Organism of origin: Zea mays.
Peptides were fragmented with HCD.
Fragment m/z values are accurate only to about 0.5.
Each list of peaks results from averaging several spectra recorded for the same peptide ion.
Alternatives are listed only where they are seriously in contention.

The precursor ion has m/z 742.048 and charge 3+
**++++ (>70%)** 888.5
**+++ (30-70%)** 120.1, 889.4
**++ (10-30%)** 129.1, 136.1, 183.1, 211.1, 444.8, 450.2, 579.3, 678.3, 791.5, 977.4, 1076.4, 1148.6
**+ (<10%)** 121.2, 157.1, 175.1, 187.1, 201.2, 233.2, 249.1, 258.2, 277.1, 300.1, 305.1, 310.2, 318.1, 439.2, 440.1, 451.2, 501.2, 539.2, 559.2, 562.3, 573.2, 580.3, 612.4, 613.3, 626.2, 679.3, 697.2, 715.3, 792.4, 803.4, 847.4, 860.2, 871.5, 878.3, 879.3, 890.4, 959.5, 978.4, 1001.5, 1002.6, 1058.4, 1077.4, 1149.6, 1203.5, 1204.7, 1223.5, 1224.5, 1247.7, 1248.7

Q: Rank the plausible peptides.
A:
1. GVGDEDAAYVVFLPLVEGAFR	99%

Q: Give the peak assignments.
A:
| m/z | ion |
|---|---|
| 175.1 | y1+ |
| 450.2 | y4+ |
| 579.3 | y5+ |
| 678.3 | y6+ |
| 791.5 | y7+ |
| 888.5 | y8+ |
| 444.8 | y8++ |
| 1001.5 | y9+ |
| 501.2 | y9++ |
| 1148.6 | y10+ |
| 1247.7 | y11+ |
| 573.2 | b6+ |
| 715.3 | b8+ |
| 878.3 | b9+ |
| 977.4 | b10+ |
| 1076.4 | b11+ |
| 1223.5 | b12+ |
| 612.4 | b12++ |
| 305.1 | y2-NH3+ |
| 562.3 | y5-NH3+ |
| 871.5 | y8-NH3+ |
| 440.1 | b5-H2O+ |
| 626.2 | b7-H2O+ |
| 697.2 | b8-H2O+ |
| 860.2 | b9-H2O+ |
| 959.5 | b10-H2O+ |
| 1058.4 | b11-H2O+ |
| 129.1 | a2+ |
| 120.1 | imm(F) |
| 136.1 | imm(Y) |
| 451.2 | y4+ 13C |
| 580.3 | y5+ 13C |
| 679.3 | y6+ 13C |
| 792.4 | y7+ 13C |
| 879.3 | b9+ 13C |
| 889.4 | y8+ 13C |
| 978.4 | b10+ 13C |
| 1002.6 | y9+ 13C |
| 1077.4 | b11+ 13C |
| 1149.6 | y10+ 13C |
| 1224.5 | b12+ 13C |
| 1248.7 | y11+ 13C |

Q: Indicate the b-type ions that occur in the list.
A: b6, b8, b9, b10, b11 and b12.

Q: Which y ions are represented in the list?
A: y1, y4, y5, y6, y7, y8, y9, y10 and y11.

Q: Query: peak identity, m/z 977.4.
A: m/z 977.4 is due to b10+, that is, the first 10 residues (GVGDEDAAYV), charge 1+.